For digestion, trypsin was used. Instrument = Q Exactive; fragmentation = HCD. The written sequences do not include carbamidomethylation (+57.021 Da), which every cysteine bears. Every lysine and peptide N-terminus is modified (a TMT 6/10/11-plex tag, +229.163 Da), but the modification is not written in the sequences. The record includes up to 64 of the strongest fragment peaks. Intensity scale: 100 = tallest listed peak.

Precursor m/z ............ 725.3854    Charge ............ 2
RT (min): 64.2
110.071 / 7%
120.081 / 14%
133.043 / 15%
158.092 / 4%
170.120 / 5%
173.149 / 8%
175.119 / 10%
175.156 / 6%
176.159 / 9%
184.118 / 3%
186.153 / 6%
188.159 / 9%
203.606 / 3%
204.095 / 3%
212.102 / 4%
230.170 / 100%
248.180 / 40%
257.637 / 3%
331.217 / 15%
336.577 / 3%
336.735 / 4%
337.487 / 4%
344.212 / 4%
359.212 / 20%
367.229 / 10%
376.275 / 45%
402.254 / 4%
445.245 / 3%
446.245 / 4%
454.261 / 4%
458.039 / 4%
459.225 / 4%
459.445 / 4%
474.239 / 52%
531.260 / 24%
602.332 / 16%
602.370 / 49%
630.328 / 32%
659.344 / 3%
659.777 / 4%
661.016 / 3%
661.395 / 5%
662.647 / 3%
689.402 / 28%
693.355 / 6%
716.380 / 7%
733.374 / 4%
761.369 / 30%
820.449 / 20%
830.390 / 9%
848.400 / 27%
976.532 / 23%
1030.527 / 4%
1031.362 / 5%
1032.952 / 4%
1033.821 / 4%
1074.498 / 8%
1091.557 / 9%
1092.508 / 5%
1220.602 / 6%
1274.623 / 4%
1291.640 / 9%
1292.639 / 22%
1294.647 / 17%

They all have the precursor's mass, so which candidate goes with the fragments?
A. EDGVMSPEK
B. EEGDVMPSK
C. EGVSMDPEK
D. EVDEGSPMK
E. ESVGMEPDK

It is A, EDGVMSPEK.

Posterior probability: 0.99
Fragment assignments: {"cleaved tag": 230.170, "a1+": 331.217, "b1+": 359.212, "y1+": 376.275, "a2+": 446.245, "b2+": 474.239, "b3+": 531.260, "a4+": 602.332, "y3+": 602.370, "b4+": 630.328, "y4+": 689.402, "p-H2O++": 716.380, "a5+": 733.374, "b5+": 761.369, "y5+": 820.449, "b6-H2O+": 830.390, "b6+": 848.400, "y7+": 976.532, "b8+": 1074.498, "y8+": 1091.557}